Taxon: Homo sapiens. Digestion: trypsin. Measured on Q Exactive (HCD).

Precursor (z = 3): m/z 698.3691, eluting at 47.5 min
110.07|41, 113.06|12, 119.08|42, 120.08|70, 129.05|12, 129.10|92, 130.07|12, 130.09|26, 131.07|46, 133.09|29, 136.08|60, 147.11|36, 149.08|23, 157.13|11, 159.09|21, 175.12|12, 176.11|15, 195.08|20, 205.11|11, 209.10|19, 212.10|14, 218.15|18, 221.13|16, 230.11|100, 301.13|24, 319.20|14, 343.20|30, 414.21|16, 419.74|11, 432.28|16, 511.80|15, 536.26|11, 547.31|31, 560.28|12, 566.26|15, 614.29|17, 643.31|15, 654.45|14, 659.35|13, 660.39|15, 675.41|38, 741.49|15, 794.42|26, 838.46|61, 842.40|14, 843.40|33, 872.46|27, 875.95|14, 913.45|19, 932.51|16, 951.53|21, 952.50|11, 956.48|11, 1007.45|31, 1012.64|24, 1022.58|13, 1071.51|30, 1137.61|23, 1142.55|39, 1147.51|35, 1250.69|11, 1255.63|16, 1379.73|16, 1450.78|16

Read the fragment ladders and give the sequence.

The precursor at m/z 698.3691, charge 3+, has a neutral mass of 2092.085 Da.

y ions: C-terminus first, starting mass water plus a proton (19.018):
y1 147.11: +128.09 = K
y2 218.15: +71.04 = A
y3 319.20: +101.05 = T
y4 432.28: +113.08 = L/I
y5 547.31: +115.03 = D
y6 675.41: +128.10 = K
y7 838.46: +163.05 = Y
y9 1022.58: +184.12 = a gap that could be A + L/I
y10 1137.61: +115.03 = D
y11 1250.69: +113.08 = L/I
y12 1379.73: +129.04 = E
y13 1450.78: +71.05 = A
What is left from the last y ion to MH+: 642.31 = an open gap

b series, read from the N-terminus, beginning at a proton (1.007):
b2 230.11: +229.10 = a gap that could be Q + T
b3 343.20: +113.09 = L/I
b5 643.31: +300.11 = a gap that could be H + Y, or N + W
b7 843.40: +200.09 = a gap that could be A + E
b8 956.48: +113.08 = L/I
b9 1071.51: +115.03 = D
b10 1142.55: +71.04 = A
b11 1255.63: +113.08 = L/I

So far the sequence reads {229.10}L{300.11}AELDALYKDLTAK, with masses in place of the unread parts. L = Leu or Ile.

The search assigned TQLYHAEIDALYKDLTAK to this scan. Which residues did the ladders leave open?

229.10 = TQ (calculated 229.106)
300.11 = YH (calculated 300.122)
Total: 2092.084 Da calculated, 2092.085 Da from the precursor.

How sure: 99%
Peak labels: 110.07 (Imm-H), 129.10 (y1-H2O), 130.09 (y1-NH3), 136.08 (Imm-Y), 147.11 (y1), 209.10 (internal HA), 212.10 (b2-H2O), 218.15 (y2), 230.11 (b2), 301.13 (internal YH), 319.20 (y3), 343.20 (b3), 414.21 (internal LYH), 419.74 (y7²⁺), 432.28 (y4), 511.80 (y9²⁺), 536.26 (b9²⁺), 547.31 (y5), 643.31 (b5), 675.41 (y6), 794.42 (y14²⁺), 838.46 (y7), 843.40 (b7), 875.95 (y15²⁺), 932.51 (y16²⁺), 956.48 (b8), 1022.58 (y9), 1071.51 (b9), 1137.61 (y10), 1142.55 (b10), 1250.69 (y11), 1255.63 (b11), 1379.73 (y12), 1450.78 (y13)